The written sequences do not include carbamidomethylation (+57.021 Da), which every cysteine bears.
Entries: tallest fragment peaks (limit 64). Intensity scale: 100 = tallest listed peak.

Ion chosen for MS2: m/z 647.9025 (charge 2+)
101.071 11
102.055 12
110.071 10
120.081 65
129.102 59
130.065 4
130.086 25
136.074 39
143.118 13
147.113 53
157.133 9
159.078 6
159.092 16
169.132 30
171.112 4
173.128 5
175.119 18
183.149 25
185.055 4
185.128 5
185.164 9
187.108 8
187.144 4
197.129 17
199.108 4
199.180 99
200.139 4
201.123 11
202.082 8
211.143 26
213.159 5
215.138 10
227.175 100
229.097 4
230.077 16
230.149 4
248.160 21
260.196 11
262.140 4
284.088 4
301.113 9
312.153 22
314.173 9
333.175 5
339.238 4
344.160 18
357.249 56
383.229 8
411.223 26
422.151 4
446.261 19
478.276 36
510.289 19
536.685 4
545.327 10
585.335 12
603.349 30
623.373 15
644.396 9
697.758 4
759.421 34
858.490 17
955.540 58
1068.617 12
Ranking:
- LILPVDVVLADK, probability 99%
Modified residues: none
Molecular formula: C61H107N13O17
Backbone bonds with an ion: 10 of 11
Organism: Phaeodactylum tricornutum
Assigned peaks: 129.102 y1-H2O; 130.086 y1-NH3; 147.113 y1; 199.180 a2; 227.175 b2; 262.140 y2; 312.153 internal PVD; 314.173 internal VDV; 333.175 y3; 411.223 internal PVDV; 446.261 y4; 478.276 y9^2; 510.289 internal PVDVV; 545.327 y5; 623.373 internal PVDVVL; 644.396 y6; 759.421 y7; 858.490 y8; 955.540 y9; 1068.617 y10

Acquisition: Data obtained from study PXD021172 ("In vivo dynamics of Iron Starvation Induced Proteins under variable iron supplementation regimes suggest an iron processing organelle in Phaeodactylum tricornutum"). organism=Phaeodactylum tricornutum. The sample was digested using trypsin. Instrument used: Q Exactive Plus.